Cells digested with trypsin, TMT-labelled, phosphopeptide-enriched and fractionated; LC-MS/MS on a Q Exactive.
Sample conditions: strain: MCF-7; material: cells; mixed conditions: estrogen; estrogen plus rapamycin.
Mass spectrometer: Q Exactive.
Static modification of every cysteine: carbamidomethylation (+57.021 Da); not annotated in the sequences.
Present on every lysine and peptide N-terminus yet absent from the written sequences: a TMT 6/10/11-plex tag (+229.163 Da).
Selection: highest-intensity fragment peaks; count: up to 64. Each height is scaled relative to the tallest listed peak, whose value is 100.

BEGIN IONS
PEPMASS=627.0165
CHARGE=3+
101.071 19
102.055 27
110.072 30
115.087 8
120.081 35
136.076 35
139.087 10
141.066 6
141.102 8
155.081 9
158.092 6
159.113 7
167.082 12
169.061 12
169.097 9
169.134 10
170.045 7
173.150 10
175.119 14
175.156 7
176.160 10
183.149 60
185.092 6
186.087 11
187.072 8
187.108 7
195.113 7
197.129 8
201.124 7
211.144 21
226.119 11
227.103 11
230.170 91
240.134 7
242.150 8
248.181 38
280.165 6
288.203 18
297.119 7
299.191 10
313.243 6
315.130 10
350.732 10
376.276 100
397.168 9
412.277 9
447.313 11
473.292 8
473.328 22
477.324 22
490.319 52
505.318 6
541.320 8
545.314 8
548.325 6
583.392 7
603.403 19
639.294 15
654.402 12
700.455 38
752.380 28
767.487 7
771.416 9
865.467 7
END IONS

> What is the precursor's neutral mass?
The neutral mass is 1878.028 Da, from (m/z − 1.00728) × 3.

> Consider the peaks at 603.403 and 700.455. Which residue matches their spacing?
gap=97.052; residue=proline (P); residue mass=97.053

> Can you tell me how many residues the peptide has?
It has 12 residues.

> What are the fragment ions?
ion	m/z
y1	376.276
y2	490.319
y3	603.403
y4	700.455
y4^2	350.732
b1	397.168
b3	639.294
b4	752.380
b5	865.467
y2-NH3	473.292
b2-H3PO4	412.277
b3-H3PO4	541.320
b4-H3PO4	654.402
b5-H3PO4	767.487
internal QGE-H2O	297.119
internal QGE	315.130
imm(Q)	101.071
imm(E)	102.055
whole tag	230.170

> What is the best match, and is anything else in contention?
1. S(+79.97)LELIQGEPLNK - 0.99

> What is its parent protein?
Ankyrin repeat and KH domain-containing protein 1 (ANKHD1, Q8IWZ3), residues 803 to 814.